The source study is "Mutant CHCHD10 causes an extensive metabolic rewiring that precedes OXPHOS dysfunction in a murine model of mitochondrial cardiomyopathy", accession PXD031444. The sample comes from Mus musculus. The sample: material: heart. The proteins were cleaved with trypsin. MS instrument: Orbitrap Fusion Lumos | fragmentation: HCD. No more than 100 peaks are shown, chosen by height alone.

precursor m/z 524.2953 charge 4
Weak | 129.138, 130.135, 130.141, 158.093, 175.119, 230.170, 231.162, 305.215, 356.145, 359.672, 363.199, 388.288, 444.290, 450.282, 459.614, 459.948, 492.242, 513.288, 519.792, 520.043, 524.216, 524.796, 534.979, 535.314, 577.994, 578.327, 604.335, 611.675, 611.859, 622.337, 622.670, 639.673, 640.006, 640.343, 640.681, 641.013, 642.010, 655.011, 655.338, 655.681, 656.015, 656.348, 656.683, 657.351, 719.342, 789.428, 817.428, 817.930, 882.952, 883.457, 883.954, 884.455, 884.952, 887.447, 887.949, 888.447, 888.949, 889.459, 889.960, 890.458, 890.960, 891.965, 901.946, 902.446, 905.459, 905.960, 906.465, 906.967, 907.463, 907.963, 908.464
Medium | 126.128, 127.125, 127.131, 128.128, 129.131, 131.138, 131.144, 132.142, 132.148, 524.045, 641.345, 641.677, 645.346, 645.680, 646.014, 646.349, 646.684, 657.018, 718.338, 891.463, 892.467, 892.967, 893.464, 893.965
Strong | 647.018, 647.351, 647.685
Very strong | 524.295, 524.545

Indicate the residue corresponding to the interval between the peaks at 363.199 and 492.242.
gap=129.043; residue=glutamate (E); residue mass=129.043

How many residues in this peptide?
It has 14 residues.

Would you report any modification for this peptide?
Yes. Modification list: a TMTpro tag on the N-terminus and a TMTpro tag on K8.

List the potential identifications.
[TMTpro]-RPGGSQGK[TMTpro]PEETSR
Posterior probability: 0.99
Runners-up: none

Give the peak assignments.
126.128 [reporter]; 127.125 [reporter]; 127.131 [reporter]; 128.128 [reporter]; 129.131 [reporter]; 129.138 [reporter]; 130.135 [reporter]; 130.141 [reporter]; 131.138 [reporter]; 131.144 [reporter]; 132.142 [reporter]; 132.148 [reporter]; 158.093 [y1-NH3]; 175.119 [y1]; 231.162 [b1^2]; 305.215 [whole tag]; 356.145 [int PEE]; 359.672 [y6^2]; 363.199 [y3]; 459.614 [b8^3]; 459.948 [b8^3 iso1]; 492.242 [y4]; 519.792 [precursor-H2O^4]; 520.043 [precursor-NH3^4]; 524.295 [precursor^4]; 524.545 [precursor^4 iso1]; 524.796 [precursor^4 iso2]; 534.979 [b10^3]; 535.314 [b10^3 iso1]; 577.994 [b11^3]; 578.327 [b11^3 iso1]; 604.335 [y8^2]; 611.675 [b12^3]; 640.681 [b13^3]; 641.013 [b13^3 iso1]; 641.345 [b13^3 iso2]; 641.677 [b13^3 iso3]; 718.338 [y6]; 719.342 [y6 iso1]; 817.428 [y13^2]; 817.930 [y13^2 iso1]

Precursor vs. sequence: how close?
The computed m/z is 524.2941; the error is therefore +2.2 ppm.

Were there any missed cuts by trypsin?
There are none.

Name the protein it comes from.
Transmembrane protein 143 (Tmem143, Q8VD26), residues 376 to 389.